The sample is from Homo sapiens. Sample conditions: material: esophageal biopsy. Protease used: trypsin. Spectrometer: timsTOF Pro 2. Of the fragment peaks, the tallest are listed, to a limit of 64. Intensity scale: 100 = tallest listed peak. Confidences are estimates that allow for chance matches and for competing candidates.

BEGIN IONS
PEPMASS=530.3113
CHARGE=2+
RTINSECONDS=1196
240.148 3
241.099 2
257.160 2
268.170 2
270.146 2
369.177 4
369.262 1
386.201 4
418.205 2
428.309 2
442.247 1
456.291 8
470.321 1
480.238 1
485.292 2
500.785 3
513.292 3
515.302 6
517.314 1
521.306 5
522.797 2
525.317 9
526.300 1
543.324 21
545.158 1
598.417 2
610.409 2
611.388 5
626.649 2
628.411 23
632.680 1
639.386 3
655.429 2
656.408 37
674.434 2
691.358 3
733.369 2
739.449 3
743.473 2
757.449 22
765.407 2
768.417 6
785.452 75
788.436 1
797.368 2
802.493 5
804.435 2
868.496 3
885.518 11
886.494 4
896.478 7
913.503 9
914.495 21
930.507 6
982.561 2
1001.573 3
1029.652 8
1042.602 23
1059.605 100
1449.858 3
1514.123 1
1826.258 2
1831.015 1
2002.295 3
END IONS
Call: RVLSSIEQK
Confidence: possible, 50%
Other contenders: RVISSIEQK - possible, 50%
Leucine and isoleucine cannot be told apart here.
Assignments (first sequence):
ion	m/z
y2-H2O	257.160
b3	369.262
y3-H2O	386.201
b4	456.291
precursor-H2O^2+	521.306
b5-H2O	525.317
b5-NH3	526.300
b5	543.324
a6	628.411
b6-NH3	639.386
b6	656.408
y6	691.358
a7	757.449
b7-NH3	768.417
b7	785.452
y7	804.435
y8-H2O	885.518
y8-NH3	886.494
b8-NH3	896.478
b8	913.503